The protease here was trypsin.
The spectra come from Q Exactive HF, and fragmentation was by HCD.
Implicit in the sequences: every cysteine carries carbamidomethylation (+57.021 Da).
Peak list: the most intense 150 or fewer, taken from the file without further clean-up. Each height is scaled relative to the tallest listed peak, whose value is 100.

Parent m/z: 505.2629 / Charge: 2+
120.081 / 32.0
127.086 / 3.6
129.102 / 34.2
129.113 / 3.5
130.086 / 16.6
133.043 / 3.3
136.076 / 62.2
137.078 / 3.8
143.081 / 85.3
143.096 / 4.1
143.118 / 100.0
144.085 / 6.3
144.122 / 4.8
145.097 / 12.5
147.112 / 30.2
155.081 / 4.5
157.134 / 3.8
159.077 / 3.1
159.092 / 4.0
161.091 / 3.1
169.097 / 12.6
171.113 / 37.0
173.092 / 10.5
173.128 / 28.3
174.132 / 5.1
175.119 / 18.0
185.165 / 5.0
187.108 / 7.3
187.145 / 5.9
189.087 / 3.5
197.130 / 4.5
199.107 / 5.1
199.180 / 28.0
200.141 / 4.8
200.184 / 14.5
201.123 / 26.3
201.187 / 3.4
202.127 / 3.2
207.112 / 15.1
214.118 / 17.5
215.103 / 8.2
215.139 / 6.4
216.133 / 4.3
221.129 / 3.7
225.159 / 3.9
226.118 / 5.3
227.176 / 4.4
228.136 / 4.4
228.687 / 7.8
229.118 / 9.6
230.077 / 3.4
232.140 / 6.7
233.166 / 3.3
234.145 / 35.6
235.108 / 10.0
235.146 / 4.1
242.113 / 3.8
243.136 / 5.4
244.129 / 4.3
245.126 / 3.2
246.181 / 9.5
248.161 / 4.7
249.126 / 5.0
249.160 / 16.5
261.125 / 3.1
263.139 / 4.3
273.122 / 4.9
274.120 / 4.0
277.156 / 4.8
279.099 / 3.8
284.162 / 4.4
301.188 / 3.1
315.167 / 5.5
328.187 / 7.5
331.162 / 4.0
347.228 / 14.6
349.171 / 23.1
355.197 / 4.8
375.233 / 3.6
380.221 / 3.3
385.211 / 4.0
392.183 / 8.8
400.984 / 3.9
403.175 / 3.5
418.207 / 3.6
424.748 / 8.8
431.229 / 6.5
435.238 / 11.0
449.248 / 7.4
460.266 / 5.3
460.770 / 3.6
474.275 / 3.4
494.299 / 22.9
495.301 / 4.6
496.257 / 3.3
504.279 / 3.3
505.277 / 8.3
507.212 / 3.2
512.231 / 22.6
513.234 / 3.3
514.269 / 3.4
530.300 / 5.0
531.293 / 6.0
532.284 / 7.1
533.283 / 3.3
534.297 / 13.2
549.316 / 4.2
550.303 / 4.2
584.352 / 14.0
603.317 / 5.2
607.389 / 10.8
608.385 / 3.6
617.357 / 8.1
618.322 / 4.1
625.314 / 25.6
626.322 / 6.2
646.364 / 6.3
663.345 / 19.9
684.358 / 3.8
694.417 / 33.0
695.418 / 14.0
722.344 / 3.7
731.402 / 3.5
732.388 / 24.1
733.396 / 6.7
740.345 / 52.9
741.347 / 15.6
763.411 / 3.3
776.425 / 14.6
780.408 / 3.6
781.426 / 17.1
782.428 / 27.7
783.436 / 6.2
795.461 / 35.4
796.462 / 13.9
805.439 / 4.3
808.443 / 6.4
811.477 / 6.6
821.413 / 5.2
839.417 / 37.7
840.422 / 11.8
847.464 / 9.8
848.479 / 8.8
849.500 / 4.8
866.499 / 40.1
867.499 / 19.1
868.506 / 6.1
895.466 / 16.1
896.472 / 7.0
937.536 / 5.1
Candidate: GLVDLYDSK (confidence 0.99)
Elemental formula: C45H72N10O16
Mass error: -1.5 ppm
Share of listed intensity explained: 33%
Backbone bonds with an ion: 7 of 8
Fragment assignments: 129.10 (y1-H2O+) | 130.09 (y1-NH3+) | 136.08 (immonium Y) | 137.08 (immonium Y isotope) | 143.12 (a2+) | 144.12 (a2+ isotope) | 147.11 (y1+) | 171.11 (b2+) | 216.13 (y2-H2O+) | 234.15 (y2+) | 235.15 (y2+ isotope) | 328.19 (LVD internal) | 331.16 (y3-H2O+) | 349.17 (y3+) | 385.21 (b4+) | 392.18 (DLY internal) | 496.26 (p-H2O++) | 507.21 (DLYD internal) | 512.23 (y4+) | 513.23 (y4+ isotope) | 625.31 (y5+) | 626.32 (y5+ isotope) | 722.34 (y6-H2O+) | 740.35 (y6+) | 741.35 (y6+ isotope) | 821.41 (y7-H2O+) | 839.42 (y7+) | 840.42 (y7+ isotope)